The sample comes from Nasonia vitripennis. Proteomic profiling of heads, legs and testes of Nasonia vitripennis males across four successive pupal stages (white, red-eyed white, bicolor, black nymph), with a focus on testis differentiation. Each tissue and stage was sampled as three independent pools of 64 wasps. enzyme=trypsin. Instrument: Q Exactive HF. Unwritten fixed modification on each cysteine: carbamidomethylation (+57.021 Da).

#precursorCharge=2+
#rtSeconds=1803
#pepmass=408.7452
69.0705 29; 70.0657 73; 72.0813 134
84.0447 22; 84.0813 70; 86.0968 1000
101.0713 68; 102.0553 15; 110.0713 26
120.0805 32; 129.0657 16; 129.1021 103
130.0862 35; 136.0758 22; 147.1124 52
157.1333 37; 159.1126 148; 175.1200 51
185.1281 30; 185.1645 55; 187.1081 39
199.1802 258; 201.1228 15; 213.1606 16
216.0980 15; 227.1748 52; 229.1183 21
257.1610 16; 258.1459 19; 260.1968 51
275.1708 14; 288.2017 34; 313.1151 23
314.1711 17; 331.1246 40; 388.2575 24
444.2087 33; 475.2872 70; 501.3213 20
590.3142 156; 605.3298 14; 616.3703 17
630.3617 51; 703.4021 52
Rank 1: ILDSQLK
Estimated probability: 99%
PTMs: none | Precursor mass error: +0.7 ppm | Stretches of unproven order: none
Peak annotations: 147.1124: y1 +K, 260.1968: y2 +L, 388.2575: y3 +Q, 475.2872: y4 +S, 590.3142: y5 +D, 703.4021: y6 +L, 227.1748: b2 +IL, 129.1021: y1-H2O, 130.0862: y1-NH3, 199.1802: a2, 201.1228: int(LD-CO), 216.0980: int(SQ), 229.1183: int(LD), 313.1151: int(DSQ-H2O), 331.1246: int(DSQ), 444.2087: int(LDSQ), 84.0447: Q-NH3 immonium, 84.0813: K-NH3 immonium, 86.0968: L/I immonium, 101.0713: Q immonium